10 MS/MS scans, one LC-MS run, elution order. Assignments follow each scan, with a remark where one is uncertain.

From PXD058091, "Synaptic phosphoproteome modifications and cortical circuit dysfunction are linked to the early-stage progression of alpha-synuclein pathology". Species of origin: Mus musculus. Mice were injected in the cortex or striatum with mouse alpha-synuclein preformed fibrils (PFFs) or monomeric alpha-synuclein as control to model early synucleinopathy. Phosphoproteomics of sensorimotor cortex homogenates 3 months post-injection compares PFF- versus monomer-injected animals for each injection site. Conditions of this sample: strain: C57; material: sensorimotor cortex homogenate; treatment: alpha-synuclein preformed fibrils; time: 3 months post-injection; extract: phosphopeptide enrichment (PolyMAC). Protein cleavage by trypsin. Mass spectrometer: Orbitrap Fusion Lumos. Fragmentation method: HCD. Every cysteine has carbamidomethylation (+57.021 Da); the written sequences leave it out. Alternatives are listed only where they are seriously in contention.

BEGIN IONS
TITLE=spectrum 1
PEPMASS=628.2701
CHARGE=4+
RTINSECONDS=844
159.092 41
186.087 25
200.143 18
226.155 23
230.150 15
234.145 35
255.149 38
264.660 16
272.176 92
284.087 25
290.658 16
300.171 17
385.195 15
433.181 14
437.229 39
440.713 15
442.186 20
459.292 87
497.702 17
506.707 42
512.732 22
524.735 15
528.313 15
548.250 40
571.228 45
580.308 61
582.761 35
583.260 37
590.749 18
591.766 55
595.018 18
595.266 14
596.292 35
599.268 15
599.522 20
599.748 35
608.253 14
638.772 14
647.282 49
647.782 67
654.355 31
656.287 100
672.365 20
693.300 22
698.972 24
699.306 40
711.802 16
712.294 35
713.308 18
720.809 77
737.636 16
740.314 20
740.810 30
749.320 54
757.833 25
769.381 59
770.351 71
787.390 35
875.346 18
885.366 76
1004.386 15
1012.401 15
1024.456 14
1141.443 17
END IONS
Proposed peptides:
1. WLHSGRGDDASEEGQN[Deamidated]GSS[Phospho]PKSK (0.90)
Elemental formula: C99H153N32O43P | Protein: Alpha-adducin (Add1, Q9QYC0)
Matched peaks: Imm-W at 159.092, internal GQ at 186.087, internal PK at 226.155, y4 2+ at 230.150, y2 at 234.145, y5-H3PO4 2+ at 264.660, a2 at 272.176, b2 at 300.171, b3 at 437.229, y4 at 459.292, b9 2+ at 512.732, y5-H3PO4 at 528.313, b10 2+ at 548.250, b11-H2O 2+ at 582.761, b11-NH3 2+ at 583.260, b11 2+ at 591.766, b12-H2O 2+ at 647.282, b12-H2O 2+ M+1 at 647.782, b12 2+ at 656.287, y7-H3PO4 at 672.365, b13-H2O 2+ at 711.802, b13-NH3 2+ at 712.294, b13 2+ at 720.809, y21 3+ at 737.636, b14-H2O 2+ at 740.314, b14-NH3 2+ at 740.810, b14 2+ at 749.320, y8-H3PO4 at 787.390, y8 at 885.366, b9 at 1024.456

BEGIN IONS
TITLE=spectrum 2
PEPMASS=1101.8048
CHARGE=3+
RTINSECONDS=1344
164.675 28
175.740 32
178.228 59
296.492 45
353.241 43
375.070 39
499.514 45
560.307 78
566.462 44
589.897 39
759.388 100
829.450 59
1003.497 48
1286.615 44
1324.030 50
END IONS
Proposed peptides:
1. AASPTRSSSSASQSNHSCTSMPSS[Phospho]PATPASGTK selected as M+1 (0.15)
2. AAS[Phospho]PTRSSSSASQSNHSCTSMPSSPATPASGTK selected as M+1 (0.10)
3. AASPTRSSSSASQSNHSCTS[Phospho]MPSSPATPASGTK selected as M+1 (0.05)
The fragments leave the site open.
Matched peaks, assuming the first: y6 at 560.307, y9 at 829.450, b11 at 1003.497

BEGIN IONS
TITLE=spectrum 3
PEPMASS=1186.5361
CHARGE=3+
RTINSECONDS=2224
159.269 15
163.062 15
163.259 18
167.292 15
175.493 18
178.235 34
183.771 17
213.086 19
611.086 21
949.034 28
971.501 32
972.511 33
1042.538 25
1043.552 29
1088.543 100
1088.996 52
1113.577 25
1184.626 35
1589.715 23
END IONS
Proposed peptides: unassigned

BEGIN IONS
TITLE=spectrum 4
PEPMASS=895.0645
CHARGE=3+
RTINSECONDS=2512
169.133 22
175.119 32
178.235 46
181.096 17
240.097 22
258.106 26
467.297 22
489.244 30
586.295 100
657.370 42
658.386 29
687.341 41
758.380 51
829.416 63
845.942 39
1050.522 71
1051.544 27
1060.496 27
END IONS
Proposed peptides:
1. TSSVVEEHFQGSAS[Phospho]PTEAATPAAGDR selected as M+1 (0.25)
2. TSS[Phospho]VVEEHFQGSASPTEAATPAAGDR selected as M+1 (0.10)
3. TS[Phospho]SVVEEHFQGSASPTEAATPAAGDR selected as M+1 (0.10)
4. TSSVVEEHFQGS[Phospho]ASPTEAATPAAGDR selected as M+1 (0.05)
The fragments leave the site open.
Matched peaks, assuming the first: y1 at 175.119, b3-H2O at 258.106, y5 at 489.244, y6 at 586.295, y7 at 687.341, y8 at 758.380, y9 at 829.416

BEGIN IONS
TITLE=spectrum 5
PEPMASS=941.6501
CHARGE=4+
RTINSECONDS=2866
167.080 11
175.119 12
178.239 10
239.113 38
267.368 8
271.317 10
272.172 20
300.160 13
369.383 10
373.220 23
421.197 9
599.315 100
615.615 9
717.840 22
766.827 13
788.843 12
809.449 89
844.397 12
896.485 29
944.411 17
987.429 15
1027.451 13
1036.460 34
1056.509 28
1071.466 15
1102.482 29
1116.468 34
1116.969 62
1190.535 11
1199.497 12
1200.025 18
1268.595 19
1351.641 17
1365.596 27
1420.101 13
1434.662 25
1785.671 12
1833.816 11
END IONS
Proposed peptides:
1. HTSSSGAAEGASCSERPAGSLACPS[Phospho]PN[Deamidated]CSPLPETPR (0.90)
Elemental formula: C147H236N47O61PS3 | Protein: G protein-regulated inducer of neurite outgrowth 1 (Gprin1, Q3UNH4)
Matched peaks: y1 at 175.119, b2 at 239.113, y2 at 272.172, y5 2+ at 300.160, y3 at 373.220, y5 at 599.315, y13-H3PO4 2+ at 717.840, y13 2+ at 766.827, y7 at 809.449, y8 at 896.485, b22-H2O 2+ at 1027.451, b22 2+ at 1036.460, y9 at 1056.509, b23 2+ at 1116.468, b23 2+ M+1 at 1116.969, y11 at 1268.595, y13-H3PO4 at 1434.662

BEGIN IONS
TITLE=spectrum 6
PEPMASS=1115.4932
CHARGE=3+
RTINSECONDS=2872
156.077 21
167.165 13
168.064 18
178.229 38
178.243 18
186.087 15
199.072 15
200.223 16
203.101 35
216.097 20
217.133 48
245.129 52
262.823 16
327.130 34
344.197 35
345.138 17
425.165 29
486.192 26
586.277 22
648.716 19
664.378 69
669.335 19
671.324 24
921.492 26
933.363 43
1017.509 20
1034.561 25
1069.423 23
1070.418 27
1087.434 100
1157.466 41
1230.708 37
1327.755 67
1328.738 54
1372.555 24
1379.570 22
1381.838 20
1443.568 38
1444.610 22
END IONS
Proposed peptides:
1. GSETS[Phospho]AVVTEEDDDDEDAAPPVIAPRPDHTK selected as M+1 (0.35)
2. GS[Phospho]ETSAVVTEEDDDDEDAAPPVIAPRPDHTK selected as M+1 (0.10)
3. GSET[Phospho]SAVVTEEDDDDEDAAPPVIAPRPDHTK selected as M+1 (0.10)
4. GSETSAVVT[Phospho]EEDDDDEDAAPPVIAPRPDHTK selected as M+1 (0.05)
The fragments leave the site open.
Matched peaks, assuming the first: y12 2+ at 664.378, y8 at 921.492, y9 at 1034.561, y11 at 1230.708, y12 at 1327.755

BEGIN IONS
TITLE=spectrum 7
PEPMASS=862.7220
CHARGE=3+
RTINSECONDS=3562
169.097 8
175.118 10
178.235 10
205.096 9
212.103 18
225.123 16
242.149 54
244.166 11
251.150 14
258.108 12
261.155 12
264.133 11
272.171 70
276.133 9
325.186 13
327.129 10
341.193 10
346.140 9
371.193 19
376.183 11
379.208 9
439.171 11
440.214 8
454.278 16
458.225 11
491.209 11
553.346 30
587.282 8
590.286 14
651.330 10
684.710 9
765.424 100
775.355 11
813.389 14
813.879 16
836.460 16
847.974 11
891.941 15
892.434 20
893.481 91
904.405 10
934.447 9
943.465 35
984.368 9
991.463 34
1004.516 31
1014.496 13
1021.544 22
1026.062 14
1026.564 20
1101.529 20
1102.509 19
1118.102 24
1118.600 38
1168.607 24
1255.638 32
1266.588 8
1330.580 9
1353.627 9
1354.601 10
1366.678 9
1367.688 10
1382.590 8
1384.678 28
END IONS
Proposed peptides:
1. FGSADNIPNLKDS[Phospho]LEEGQVDDGGK selected as M+1 (0.75)
2. FGS[Phospho]ADNIPNLKDSLEEGQVDDGGK selected as M+1 (0.10)
The fragments leave the site open.
Protein: Transmembrane and coiled-coil domains protein 1 (Tmcc1, Q69ZZ6)
Matched peaks, assuming the first: b2 at 205.096, y3 at 261.155, a3 at 264.133, y4 at 376.183, y5 at 491.209, y6 at 590.286, y8 at 775.355, y17-H3PO4 2+ at 891.941, y9 at 904.405, y13-H3PO4 at 1330.580

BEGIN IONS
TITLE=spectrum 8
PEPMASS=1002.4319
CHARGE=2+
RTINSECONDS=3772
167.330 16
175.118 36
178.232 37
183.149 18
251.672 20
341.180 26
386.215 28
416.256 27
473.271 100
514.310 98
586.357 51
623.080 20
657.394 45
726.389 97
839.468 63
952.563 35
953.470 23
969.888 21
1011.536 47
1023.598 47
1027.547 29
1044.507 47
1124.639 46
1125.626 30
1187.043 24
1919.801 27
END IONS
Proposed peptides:
1. S[Phospho]DSCSDFTAILPDKPNR selected as M+1 (0.45)
2. SDSCS[Phospho]DFTAILPDKPNR selected as M+1 (0.35)
3. SDS[Phospho]CSDFTAILPDKPNR selected as M+1 (0.15)
The fragments leave the site open.
Protein: Regulator of G-protein signaling 8 (Rgs8, Q8BXT1)
Matched peaks, assuming the first: y1 at 175.118, internal PDK at 341.180, y3 at 386.215, y4 at 514.310, y6 at 726.389, y7 at 839.468, y8 at 952.563, y9 at 1023.598, y10 at 1124.639

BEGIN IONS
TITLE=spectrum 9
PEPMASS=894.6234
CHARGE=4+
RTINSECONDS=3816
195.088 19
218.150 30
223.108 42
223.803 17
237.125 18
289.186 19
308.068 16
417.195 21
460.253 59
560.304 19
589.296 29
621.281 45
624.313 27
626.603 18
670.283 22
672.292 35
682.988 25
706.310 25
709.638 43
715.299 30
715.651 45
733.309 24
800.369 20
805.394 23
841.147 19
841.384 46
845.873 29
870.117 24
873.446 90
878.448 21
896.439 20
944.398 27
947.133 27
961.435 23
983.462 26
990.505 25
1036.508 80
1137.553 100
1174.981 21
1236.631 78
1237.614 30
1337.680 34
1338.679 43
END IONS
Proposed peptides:
1. YS[Phospho]GHDDLIRSDVS[Phospho]DIS[Phospho]THTVTYGNIEGNAAK (0.35)
2. YS[Phospho]GHDDLIRSDVSDIS[Phospho]T[Phospho]HTVTYGNIEGNAAK (0.15)
3. YSGHDDLIRS[Phospho]DVS[Phospho]DIS[Phospho]THTVTYGNIEGNAAK (0.10)
4. YS[Phospho]GHDDLIRSDVS[Phospho]DIST[Phospho]HTVTYGNIEGNAAK (0.10)
The fragments leave the site open.
Matched peaks, assuming the first: internal GH at 195.088, y2 at 218.150, y3 at 289.186, y5 at 460.253, y6 at 589.296, b11-H3PO4 2+ at 621.281, parent-H3PO4 4+ at 870.117, y9 at 873.446, y10 at 1036.508, y11 at 1137.553, y12 at 1236.631, y13 at 1337.680, y13 M+1 at 1338.679

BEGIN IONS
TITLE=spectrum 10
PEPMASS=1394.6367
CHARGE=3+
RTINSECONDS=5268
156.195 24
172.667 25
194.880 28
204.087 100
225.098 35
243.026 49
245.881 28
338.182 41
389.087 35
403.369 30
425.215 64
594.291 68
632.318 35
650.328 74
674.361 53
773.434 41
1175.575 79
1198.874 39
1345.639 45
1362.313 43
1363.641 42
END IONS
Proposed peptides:
1. LSHSPQPPNLGDPVEHLS[Phospho]ETSGDSLEAMSEGEVPSPFAR selected as M+1 (0.20)
2. LSHSPQPPNLGDPVEHLSETSGDS[Phospho]LEAMSEGEVPSPFAR selected as M+1 (0.15)
3. LSHSPQPPNLGDPVEHLSETS[Phospho]GDSLEAMSEGEVPSPFAR selected as M+1 (0.15)
4. LSHSPQPPNLGDPVEHLSET[Phospho]SGDSLEAMSEGEVPSPFAR selected as M+1 (0.05)
The fragments leave the site open.
Matched peaks, assuming the first: b3 at 338.182, b4 at 425.215, internal PPNLGD at 594.291, b6-H2O at 632.318, b6 at 650.328, y6 at 674.361, y7 at 773.434, y11 at 1175.575